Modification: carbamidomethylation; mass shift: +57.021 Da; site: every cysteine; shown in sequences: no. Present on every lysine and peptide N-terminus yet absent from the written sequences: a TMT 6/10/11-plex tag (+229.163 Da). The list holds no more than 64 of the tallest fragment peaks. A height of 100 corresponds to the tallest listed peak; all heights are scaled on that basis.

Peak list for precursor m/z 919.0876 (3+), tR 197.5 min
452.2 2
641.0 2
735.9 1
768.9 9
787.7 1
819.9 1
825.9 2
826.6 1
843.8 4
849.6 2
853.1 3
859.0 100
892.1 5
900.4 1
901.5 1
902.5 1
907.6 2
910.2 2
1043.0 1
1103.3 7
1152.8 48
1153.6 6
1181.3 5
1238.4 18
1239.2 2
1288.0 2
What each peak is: 859.0 (b(21)³⁺); 1152.8 (b(18)²⁺); 1238.4 (b(20)²⁺); 768.9 (b(18)³⁺ or b(11)-H2O²⁺); 1103.3 (b(17)²⁺); 892.1 (b(13)²⁺); 641.0 (b(9)²⁺)
Proposed peptides:
1. YGEVEEMNVCDNLGDHLVGNVY (confidence 90%)
Theoretical neutral mass: 2754.2468 Da
Precursor mass error: -2.1 ppm
Bonds covered: 6 of 21
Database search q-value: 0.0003
Taxon: Rattus norvegicus

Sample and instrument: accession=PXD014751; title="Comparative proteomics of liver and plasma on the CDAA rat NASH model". Organism: Rattus norvegicus. Sample conditions: strain: Han Wistar (RjHan:WI); time: 12 weeks on diet; diet: CDAA and CSAA animals mixed in one TMT plex. enzyme=trypsin. Instrument: Orbitrap Fusion Lumos; fragmentation: CID. Expect fragment mass errors of up to 0.5 m/z.